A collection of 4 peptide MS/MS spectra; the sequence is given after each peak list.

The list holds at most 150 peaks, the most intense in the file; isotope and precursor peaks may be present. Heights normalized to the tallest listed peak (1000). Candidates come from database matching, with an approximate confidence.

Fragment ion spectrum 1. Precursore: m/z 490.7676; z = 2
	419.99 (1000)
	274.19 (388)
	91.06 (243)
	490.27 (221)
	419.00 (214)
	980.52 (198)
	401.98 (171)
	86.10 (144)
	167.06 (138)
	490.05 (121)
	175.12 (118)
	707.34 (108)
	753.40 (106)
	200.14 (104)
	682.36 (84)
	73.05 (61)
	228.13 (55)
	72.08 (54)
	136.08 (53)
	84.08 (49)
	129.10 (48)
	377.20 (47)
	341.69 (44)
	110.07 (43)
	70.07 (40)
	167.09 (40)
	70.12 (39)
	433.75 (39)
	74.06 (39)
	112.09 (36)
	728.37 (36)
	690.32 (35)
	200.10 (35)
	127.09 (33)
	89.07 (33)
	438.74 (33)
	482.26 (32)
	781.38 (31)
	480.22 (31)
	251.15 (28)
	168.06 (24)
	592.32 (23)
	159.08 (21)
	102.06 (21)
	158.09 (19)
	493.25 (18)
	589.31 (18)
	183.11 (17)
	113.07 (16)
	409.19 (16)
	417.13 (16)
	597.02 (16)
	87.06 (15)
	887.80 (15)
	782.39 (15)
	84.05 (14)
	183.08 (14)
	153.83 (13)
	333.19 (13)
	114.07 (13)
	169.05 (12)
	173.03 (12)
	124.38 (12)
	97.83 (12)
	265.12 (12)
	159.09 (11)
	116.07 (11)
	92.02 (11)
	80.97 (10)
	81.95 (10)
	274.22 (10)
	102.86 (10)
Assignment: NLAH(cam)VDVR - 90%
Molecular formula: C41H69N15O13
Source protein: Large ribosomal subunit protein uL4 (rplD, Q9HWD6)
Protein's organism: Pseudomonas aeruginosa
Matched peaks:
175.12 y1
274.19 y2
682.36 y5
341.69 y5^2
753.40 y6
377.20 y6^2
433.75 y7^2
228.13 b2
493.25 b4
592.32 b5
707.34 b6
158.09 y1-17
690.32 b6-17
87.06 a1
200.14 a2
482.26 parent-17^2
980.52 parent
409.19 int. H(cam)VD
480.22 int. AH(cam)VD
72.08 imm(V)
86.10 imm(L/I)
110.07 imm(H)
112.09 imm(R-17)

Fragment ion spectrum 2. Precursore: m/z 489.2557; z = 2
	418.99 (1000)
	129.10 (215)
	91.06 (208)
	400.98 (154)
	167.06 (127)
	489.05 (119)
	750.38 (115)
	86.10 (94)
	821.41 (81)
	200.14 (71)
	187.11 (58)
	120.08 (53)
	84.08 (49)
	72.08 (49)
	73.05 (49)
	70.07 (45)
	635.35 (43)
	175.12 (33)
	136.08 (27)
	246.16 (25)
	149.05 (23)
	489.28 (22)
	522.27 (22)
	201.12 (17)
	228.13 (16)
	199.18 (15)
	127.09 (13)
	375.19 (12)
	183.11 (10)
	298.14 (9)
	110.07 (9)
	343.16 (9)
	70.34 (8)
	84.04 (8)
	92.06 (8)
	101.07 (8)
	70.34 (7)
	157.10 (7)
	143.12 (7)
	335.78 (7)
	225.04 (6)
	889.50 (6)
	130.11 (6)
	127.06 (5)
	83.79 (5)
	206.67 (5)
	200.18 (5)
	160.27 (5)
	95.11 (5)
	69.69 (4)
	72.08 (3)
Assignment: (cam)-VADLFEAR - 85%
Molecular formula: C43H68N12O14
Source protein: DNA-directed RNA polymerase subunit beta' (rpoC, Q9HWC9)
Protein's organism: Pseudomonas aeruginosa
Matched peaks:
175.12 y1
246.16 y2
375.19 y3
522.27 y4
635.35 y5
750.38 y6
821.41 y7
157.10 b1
228.13 b2
343.16 b3
129.10 a1
200.14 a2
72.08 imm(V)
84.04 imm(E-18)
86.10 imm(L/I)
120.08 imm(F)
130.11 a1 13C

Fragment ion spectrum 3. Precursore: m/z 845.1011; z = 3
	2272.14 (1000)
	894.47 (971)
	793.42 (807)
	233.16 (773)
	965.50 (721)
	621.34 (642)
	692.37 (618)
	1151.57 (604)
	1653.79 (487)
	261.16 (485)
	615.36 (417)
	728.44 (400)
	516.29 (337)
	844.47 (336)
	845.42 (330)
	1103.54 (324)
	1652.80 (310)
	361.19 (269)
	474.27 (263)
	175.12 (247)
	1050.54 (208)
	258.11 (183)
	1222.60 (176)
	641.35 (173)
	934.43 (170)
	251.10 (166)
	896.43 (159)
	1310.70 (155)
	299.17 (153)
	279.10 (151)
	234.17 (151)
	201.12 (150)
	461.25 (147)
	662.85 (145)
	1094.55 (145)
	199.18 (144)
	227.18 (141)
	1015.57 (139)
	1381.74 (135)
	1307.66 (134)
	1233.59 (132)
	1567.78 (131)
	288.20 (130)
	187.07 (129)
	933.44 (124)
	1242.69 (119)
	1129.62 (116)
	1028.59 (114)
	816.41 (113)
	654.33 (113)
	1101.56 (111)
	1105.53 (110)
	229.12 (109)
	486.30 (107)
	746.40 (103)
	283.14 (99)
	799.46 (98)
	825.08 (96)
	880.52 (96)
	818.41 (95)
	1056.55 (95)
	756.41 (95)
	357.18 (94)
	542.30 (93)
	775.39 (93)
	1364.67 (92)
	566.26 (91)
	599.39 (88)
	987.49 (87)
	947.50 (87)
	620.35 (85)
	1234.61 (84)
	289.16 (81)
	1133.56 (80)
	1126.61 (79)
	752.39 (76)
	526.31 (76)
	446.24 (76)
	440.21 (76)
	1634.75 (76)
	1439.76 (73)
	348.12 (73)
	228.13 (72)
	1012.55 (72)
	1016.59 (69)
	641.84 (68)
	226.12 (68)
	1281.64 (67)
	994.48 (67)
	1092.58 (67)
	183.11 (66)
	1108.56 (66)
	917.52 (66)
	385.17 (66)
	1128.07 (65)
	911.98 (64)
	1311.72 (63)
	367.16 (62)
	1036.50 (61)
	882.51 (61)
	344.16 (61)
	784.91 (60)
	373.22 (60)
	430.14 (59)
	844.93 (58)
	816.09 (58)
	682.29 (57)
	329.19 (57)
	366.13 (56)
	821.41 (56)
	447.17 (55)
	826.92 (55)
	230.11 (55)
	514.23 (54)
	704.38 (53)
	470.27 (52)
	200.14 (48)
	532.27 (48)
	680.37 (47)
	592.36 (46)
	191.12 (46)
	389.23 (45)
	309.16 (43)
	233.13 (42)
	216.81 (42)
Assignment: FLANLLAHPDFAAGEATTAFIGER picked at isotope +1 - 99%
Molecular formula: C116H174N30O34
Matched peaks:
175.12 y1
361.19 y3
474.27 y4
621.34 y5
692.37 y6
793.42 y7
894.47 y8
965.50 y9
1094.55 y10
1151.57 y11
1222.60 y12
1652.80 y16
987.49 y19^2
2272.14 y22
261.16 b2
446.24 b4
880.52 b8
1092.58 b10
1310.70 b12
1381.74 b13
1567.78 b15
344.16 y3-17
947.50 y9-18
1133.56 y11-18
1128.07 y22-17^2
542.30 b5-17
775.39 b15-18^2
233.16 a2
187.07 int. GE
199.18 int. LL-28
200.14 int. NL-28
227.18 int. LL
228.13 int. NL
258.11 int. AGE
299.17 int. LAN
234.17 a2 13C

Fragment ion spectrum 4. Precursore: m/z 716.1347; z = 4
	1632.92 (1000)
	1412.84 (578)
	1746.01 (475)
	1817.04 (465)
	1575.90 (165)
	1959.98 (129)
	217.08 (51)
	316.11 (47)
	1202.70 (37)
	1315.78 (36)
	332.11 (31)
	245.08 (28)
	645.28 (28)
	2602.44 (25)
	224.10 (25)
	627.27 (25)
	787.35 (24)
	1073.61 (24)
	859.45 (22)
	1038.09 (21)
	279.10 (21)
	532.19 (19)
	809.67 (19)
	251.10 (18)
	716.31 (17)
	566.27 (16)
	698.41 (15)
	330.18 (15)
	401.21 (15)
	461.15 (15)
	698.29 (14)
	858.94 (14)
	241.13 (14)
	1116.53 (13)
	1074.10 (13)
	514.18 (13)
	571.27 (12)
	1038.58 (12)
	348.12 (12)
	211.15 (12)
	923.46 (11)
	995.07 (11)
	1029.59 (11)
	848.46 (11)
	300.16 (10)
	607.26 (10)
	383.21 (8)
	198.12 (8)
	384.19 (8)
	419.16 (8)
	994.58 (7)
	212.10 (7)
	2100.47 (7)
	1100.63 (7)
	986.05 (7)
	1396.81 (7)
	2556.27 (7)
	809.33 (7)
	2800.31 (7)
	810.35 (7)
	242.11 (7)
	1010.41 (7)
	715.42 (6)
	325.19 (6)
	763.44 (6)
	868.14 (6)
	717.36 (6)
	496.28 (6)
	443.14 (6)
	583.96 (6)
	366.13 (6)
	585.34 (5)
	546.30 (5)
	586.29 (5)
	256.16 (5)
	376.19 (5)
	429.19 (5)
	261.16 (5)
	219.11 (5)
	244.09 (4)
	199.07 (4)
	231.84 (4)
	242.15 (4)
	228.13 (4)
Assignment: SEDEALAASK(carb)AIGYPLVVRPSYVLGGR - 90%
Molecular formula: C127H205N35O40
Source protein: Carbamoyl phosphate synthase large chain (carB, P38100)
Protein's organism: Pseudomonas aeruginosa
Matched peaks:
848.46 y8
1202.70 y11
1315.78 y12
1412.84 y13
1575.90 y14
1632.92 y15
1746.01 y16
1817.04 y17
994.58 y18^2
1038.09 y19^2
1073.61 y20^2
217.08 b2
332.11 b3
461.15 b4
532.19 b5
645.28 b6
787.35 b8
1116.53 b11
698.41 y13-17^2
986.05 y18-17^2
1029.59 y19-17^2
199.07 b2-18
443.14 b4-18
514.18 b5-18
627.27 b6-18
698.29 b7-18
211.15 int. PL
228.13 int. LGG
242.15 int. AIG
245.08 int. ED
251.10 int. SY
256.16 int. ALA
316.11 int. DEA
330.18 int. ASK(carb)
401.21 int. AASK(carb)
995.07 y18^2 13C

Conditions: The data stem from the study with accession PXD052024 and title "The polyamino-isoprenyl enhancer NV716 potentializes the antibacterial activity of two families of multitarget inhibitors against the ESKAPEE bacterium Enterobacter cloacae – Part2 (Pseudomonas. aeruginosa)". The specimen is from Pseudomonas aeruginosa BWHPSA046. Protein digestion was performed with trypsin. Recorded on Q Exactive Plus. The software merged each recognised isotope cluster into one peak at charge 1.